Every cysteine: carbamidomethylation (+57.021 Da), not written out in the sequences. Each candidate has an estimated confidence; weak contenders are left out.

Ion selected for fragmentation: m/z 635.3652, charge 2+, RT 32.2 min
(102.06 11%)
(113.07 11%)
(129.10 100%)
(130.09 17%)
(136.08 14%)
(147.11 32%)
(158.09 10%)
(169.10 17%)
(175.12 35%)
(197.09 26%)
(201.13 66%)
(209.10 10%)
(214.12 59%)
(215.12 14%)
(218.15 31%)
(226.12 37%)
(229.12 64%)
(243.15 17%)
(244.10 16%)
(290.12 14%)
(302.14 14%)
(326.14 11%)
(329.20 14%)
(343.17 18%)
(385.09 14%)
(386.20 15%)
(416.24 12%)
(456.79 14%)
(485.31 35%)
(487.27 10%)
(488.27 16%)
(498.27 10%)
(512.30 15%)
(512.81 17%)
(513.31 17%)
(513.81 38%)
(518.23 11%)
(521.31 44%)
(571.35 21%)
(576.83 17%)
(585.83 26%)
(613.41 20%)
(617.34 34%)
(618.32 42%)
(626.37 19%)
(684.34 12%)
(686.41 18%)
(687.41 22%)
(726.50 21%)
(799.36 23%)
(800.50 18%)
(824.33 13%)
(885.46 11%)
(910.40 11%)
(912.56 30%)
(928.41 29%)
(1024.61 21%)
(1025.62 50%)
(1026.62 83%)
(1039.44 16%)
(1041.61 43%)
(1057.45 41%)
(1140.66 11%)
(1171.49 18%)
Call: VEEGELKGPIAK
Reliability: 99%
Chemical formula: C56H96N14O19; Calculated monoisotopic mass: 1268.6976 Da; Error: +14.3 ppm; Explained intensity: 39%; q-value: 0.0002; Protein match: Aspartate--tRNA ligase (aspS, A0A1D2K775); Species: Brochothrix thermosphacta; Neutral mass: 1268.716 Da; Order not shown by the fragments: G4-E5, G8-I10
Matched peaks: {"102.06": "immonium E", "129.10": "y1-H2O", "130.09": "y1-NH3", "147.11": "y1", "201.13": "a2", "218.15": "y2", "229.12": "b2", "456.79": "y9++", "485.31": "y5", "512.30": "y10-H2O++", "512.81": "y10-H2O++ M+1", "513.31": "y10-H2O++ M+2", "521.31": "y10++", "576.83": "y11-H2O++", "585.83": "y11++", "613.41": "y6", "726.50": "y7", "912.56": "y9", "1041.61": "y10"}

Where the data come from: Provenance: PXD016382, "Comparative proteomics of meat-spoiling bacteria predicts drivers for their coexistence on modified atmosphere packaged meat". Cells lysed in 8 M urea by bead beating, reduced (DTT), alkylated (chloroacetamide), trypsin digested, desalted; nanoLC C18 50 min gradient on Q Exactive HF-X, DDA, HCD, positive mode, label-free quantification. Protease used: trypsin. Instrument: Q Exactive HF-X; fragmentation: HCD.